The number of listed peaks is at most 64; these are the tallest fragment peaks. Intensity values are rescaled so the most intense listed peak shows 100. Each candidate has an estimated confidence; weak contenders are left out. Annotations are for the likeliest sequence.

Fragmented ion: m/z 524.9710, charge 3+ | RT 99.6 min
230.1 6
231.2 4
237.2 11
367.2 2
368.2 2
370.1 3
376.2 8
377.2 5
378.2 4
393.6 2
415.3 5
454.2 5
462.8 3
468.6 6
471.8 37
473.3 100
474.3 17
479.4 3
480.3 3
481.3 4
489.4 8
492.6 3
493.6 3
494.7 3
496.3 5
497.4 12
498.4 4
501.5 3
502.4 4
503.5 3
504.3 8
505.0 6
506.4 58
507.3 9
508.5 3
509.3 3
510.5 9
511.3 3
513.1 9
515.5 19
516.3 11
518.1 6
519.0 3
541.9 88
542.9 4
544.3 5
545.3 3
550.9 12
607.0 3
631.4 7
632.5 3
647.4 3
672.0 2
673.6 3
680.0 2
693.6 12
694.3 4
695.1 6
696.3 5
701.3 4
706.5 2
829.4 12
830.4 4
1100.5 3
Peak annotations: 376.2: y(1) | 473.3: y(2) | 237.2: y(2)²⁺ | 631.4: y(4) | 701.3: b(4) | 829.4: b(5) | 415.3: b(5)²⁺ | 471.8: b(6)²⁺ | 515.5: b(7)²⁺ | 1100.5: b(8) | 550.9: b(8)²⁺ | 506.4: b(7)-H2O²⁺ | 541.9: b(8)-H2O²⁺ | 474.3: y(2) 13C | 632.5: y(4) 13C | 830.4: b(5) 13C
Possible peptides: {"[TMT6plex]-NLDEQLSAPK[TMT6plex]": "high"}
Calculated monoisotopic mass: 1571.8925 Da
Matched intensity: 63%
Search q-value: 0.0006
From protein: CCR4-NOT transcription complex subunit 1 (Cnot1, Q6ZQ08)
Organism: Mus musculus
Measured neutral mass: 1571.891 Da

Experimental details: The sample material stems from Mus musculus. Peptides were generated by digestion with trypsin. Instrument = Orbitrap Fusion Lumos; fragmentation = CID. Low-resolution MS/MS; allow 0.5 m/z on fragment masses.